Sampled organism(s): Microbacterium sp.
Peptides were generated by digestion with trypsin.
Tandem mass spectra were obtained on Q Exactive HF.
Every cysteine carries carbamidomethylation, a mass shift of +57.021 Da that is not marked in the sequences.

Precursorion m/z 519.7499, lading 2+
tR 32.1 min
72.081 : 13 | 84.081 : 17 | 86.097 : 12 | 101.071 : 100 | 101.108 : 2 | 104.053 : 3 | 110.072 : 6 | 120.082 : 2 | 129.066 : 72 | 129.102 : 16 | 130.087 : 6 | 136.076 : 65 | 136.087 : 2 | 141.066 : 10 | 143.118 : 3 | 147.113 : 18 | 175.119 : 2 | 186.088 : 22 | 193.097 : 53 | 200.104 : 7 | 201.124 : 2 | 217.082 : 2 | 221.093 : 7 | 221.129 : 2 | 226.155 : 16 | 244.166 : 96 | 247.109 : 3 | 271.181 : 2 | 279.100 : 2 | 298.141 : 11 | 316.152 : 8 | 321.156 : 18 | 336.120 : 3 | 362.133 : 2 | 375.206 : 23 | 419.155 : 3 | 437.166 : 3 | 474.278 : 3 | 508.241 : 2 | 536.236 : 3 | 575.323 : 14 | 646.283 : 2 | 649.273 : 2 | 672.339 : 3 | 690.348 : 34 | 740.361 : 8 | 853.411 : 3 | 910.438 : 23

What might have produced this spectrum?
* GAGYDTVMPK	very high

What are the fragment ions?
72.081: immonium V, 84.081: immonium K-NH3, 101.071: a2, 101.108: immonium K, 104.053: immonium M, 129.066: b2, 129.102: y1-H2O, 130.087: y1-NH3, 136.076: immonium Y, 147.113: y1, 186.088: b3, 193.097: int(GY-CO), 201.124: int(TV), 217.082: int(DT), 221.093: int(GY), 226.155: y2-H2O, 244.166: y2, 279.100: int(YD), 298.141: int(DTV-H2O), 316.152: int(DTV), 336.120: int(GYD), 375.206: y3, 437.166: int(GYDT), 474.278: y4, 575.323: y5, 646.283: b7-H2O, 672.339: y6-H2O, 690.348: y6, 853.411: y7, 910.438: y8